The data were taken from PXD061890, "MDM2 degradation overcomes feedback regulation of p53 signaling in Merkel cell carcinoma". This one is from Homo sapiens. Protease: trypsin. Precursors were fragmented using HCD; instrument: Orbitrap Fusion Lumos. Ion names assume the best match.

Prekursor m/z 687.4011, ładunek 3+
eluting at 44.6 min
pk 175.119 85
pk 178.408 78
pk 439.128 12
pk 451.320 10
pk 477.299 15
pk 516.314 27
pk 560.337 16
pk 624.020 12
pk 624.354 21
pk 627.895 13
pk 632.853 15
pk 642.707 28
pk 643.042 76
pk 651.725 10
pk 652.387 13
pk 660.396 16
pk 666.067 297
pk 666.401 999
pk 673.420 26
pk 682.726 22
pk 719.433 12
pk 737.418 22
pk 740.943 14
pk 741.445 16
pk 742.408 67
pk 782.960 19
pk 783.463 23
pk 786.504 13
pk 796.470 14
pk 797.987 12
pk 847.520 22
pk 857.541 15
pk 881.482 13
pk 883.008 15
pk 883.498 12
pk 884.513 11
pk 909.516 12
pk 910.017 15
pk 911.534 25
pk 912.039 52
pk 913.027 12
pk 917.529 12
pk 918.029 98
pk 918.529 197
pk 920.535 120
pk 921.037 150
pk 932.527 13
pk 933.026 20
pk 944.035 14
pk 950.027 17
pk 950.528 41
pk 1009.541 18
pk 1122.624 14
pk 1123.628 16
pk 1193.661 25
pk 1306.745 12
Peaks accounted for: 175.12 is y_1+ +R, 516.31 is y_4+ +LVE, 742.41 is y_6+ +PE, 477.30 is b_2+ +[TMTpro]-TA, 737.42 is b_4+ +M[Oxidation]L, 881.48 is y_7-NH3+, 1009.54 is y_8-NH3+, 1122.62 is y_9-NH3+, 1193.66 is y_10-NH3+, 1306.75 is y_11-NH3+, 560.34 is b_3-CH4SO+, 673.42 is b_4-CH4SO+, 786.50 is b_5-CH4SO+, 857.54 is b_6-CH4SO+, 666.07 is p-CH4SO+++, 1123.63 is y_9-NH3+ isotope
Matches: {"[TMTpro]-TAM[Oxidation]LLALQRPELVER": "good"}
Elemental formula: C84[13C]7H159N23[15N]2O26S
Mass error: +1.5 ppm
Bonds covered: 5 of 14
Organism: Homo sapiens
Precursor neutral mass: 2059.181 Da
Residues the ladder does not order: T1-A2, M3-L4, L5-R9, P10-E11, L12-E14